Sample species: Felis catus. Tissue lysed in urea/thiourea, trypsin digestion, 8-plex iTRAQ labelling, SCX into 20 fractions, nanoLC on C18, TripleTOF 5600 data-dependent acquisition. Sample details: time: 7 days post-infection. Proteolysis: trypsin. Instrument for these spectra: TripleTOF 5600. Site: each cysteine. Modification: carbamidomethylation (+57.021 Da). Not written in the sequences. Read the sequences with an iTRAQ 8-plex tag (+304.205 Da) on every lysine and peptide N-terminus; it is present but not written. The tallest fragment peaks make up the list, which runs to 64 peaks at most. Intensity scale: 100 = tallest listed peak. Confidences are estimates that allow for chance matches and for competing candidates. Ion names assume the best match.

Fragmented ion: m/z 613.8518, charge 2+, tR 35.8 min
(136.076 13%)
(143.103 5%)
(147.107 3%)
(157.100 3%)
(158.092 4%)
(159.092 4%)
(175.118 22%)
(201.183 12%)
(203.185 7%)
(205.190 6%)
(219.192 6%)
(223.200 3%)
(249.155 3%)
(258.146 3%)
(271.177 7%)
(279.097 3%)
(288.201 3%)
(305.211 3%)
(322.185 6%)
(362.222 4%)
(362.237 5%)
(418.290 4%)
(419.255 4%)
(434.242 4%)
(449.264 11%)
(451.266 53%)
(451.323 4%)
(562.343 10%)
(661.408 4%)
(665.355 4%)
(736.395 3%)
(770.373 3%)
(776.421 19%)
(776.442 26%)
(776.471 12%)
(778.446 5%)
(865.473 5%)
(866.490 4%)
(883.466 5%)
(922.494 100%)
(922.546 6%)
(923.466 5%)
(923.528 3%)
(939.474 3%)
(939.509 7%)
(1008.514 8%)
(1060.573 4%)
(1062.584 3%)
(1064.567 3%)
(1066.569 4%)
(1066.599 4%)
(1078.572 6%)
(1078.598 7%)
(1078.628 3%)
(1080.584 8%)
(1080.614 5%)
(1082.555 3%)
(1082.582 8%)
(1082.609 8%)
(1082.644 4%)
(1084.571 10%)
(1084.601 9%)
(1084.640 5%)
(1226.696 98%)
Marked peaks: 175.118 -> y1 +R, 288.201 -> y2 +L, 451.266 -> y3 +Y, 665.355 -> y5 +VD, 778.446 -> y6 +L, 865.473 -> y7 +S, 362.237 -> b1 +G, 449.264 -> b2 +S, 562.343 -> b3 +L, 661.408 -> b4 +V, 776.442 -> b5 +D, 939.509 -> b6 +Y, 158.092 -> y1-NH3, 271.177 -> y2-NH3, 434.242 -> y3-NH3, 1226.696 -> prec, 136.076 -> immonium Y, 305.211 -> tag ion
Proposed peptide: GSLVDYLR
ID confidence: 99%
Close rivals: -
Modified residues: only the fixed ones | Formula: C48[13C]7H91N14[15N]O16 | Calculated monoisotopic mass: 1225.6973 Da | Backbone bonds with an ion: 7 of 7 | Source protein: Tyrosine-protein kinase (CSK, A0ABI8A1D8) | Residues: 272-279 | Observed mass: 1225.689 Da | Residues the ladder does not order: none